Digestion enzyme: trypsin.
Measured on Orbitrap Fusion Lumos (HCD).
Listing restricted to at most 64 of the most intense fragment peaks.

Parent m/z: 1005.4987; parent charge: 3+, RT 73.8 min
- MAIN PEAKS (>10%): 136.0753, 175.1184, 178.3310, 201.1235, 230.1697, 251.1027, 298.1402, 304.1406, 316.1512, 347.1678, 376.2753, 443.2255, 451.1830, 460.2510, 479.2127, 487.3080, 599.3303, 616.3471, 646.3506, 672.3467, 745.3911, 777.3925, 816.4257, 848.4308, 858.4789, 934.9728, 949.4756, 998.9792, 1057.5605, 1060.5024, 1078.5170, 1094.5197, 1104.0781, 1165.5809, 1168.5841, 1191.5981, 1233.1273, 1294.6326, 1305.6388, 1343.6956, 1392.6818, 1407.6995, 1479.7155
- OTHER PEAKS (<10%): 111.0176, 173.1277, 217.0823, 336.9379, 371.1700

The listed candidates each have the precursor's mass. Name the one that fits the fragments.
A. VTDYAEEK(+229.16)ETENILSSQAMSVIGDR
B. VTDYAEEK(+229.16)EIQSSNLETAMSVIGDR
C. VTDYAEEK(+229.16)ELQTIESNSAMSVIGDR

B, which is VTDYAEEK(+229.16)EIQSSNLETAMSVIGDR.

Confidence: firm
Labelled peaks: 175.1184 y1 | 347.1678 y3 | 460.2510 y4 | 646.3506 y6 | 777.3925 y7 | 848.4308 y8 | 949.4756 y9 | 1078.5170 y10 | 1191.5981 y11 | 1305.6388 y12 | 1392.6818 y13 | 1479.7155 y14 | 1104.0781 y18²⁺ | 1168.5841 y19²⁺ | 1233.1273 y20²⁺ | 201.1235 b2 | 316.1512 b3 | 479.2127 b4 | 1165.5809 b8 | 1294.6326 b9 | 1407.6995 b10 | 443.2255 y4-NH3 | 1060.5024 y10-H2O | 298.1402 b3-H2O | 173.1277 a2 | 217.0823 TD internal | 451.1830 TDYA internal | 487.3080 EK(+229.16) internal | 616.3471 EEK(+229.16) internal | 745.3911 EEK(+229.16)E internal | 136.0753 imm Y | 230.1697 tag ion